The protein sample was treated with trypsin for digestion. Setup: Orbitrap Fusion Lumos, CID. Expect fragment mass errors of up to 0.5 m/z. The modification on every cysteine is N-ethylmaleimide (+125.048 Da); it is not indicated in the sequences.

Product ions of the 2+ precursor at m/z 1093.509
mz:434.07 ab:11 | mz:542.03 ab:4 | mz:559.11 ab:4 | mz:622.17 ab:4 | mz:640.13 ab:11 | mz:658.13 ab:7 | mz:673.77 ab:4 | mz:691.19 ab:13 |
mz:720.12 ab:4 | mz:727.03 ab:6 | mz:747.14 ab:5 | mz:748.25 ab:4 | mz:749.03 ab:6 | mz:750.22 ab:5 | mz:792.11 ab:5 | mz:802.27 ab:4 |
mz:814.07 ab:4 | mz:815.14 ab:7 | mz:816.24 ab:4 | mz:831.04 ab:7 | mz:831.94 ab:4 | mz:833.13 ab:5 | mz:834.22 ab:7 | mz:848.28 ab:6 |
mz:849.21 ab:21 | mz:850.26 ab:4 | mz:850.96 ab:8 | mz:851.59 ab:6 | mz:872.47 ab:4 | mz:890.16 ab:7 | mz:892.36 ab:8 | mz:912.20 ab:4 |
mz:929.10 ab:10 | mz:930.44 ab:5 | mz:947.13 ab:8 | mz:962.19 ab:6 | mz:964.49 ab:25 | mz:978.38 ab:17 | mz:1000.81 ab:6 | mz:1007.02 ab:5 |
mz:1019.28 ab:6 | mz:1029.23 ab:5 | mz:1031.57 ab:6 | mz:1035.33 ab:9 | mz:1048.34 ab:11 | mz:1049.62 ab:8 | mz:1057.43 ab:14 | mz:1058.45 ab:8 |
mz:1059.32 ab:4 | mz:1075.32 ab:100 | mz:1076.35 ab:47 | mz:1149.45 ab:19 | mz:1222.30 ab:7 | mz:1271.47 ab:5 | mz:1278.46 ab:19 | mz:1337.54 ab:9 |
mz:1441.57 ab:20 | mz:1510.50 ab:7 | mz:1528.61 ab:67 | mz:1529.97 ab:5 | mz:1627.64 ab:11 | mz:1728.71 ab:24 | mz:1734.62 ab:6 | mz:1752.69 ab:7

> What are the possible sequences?
GETGITVSYENADGTGTVTADK, 0.99

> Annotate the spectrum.
434.07: y4+, 691.19: y7+, 849.21: y9+, 964.49: y10+, 1035.33: y11+, 1149.45: y12+, 1278.46: y13+, 1441.57: y14+, 1528.61: y15+, 1627.64: y16+, 1728.71: y17+, 559.11: b6+, 658.13: b7+, 1337.54: b13+, 1752.69: b18+, 1510.50: y15-H2O+, 1019.28: b10-H2O+, 1734.62: b18-H2O+, 640.13: b7-H2O+ or y13++, 850.26: y9+ iso1

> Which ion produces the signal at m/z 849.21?
m/z 849.21: y9+, the last 9 residues (GTGTVTADK), charge 1+.

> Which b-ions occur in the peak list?
b6, b7, b13 and b18.

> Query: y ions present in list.
y4, y7, y9, y10, y11, y12, y13, y14, y15, y16 and y17.

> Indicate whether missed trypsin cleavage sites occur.
The peptide contains none.